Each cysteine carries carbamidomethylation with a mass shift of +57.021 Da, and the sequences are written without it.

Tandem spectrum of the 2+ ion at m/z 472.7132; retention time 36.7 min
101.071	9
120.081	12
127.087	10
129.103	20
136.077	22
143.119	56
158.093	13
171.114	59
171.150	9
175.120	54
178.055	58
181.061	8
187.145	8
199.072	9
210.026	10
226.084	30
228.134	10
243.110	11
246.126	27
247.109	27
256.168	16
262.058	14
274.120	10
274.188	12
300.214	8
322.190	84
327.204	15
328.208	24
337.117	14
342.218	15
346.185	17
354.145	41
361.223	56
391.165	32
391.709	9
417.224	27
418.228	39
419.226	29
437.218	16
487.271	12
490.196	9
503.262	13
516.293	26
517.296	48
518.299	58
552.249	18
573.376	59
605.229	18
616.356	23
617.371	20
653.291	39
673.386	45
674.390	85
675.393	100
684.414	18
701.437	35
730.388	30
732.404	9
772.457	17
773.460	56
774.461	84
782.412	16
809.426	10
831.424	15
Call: QYTDDFR
ID confidence: confident
Not ruled out: none
Precursor error: +8.8 ppm; Bonds covered: 5 of 6; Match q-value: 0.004; Measured neutral mass: 943.412 Da; Order not fixed by the main ion series: Q1-Y2
Peaks accounted for: a(1) (101.071); imm F (120.081); imm Y (136.077); y(1)-NH3 (158.093); y(1) (175.120); b(2)-H2O (274.120); y(2) (322.190); y(3) (437.218); b(4)-H2O (490.196); y(4) (552.249); b(5)-H2O (605.229); y(5) (653.291)
Looks chimeric with: AVVGVVAGGGR/2 at m/z 471.28, with b(2) (171.114); b(4) (327.204); y(4) (346.185); y(5) (417.224); y(6) (516.293)

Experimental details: Protease for the digest: trypsin. Spectra were recorded on Orbitrap Fusion Lumos using HCD fragmentation.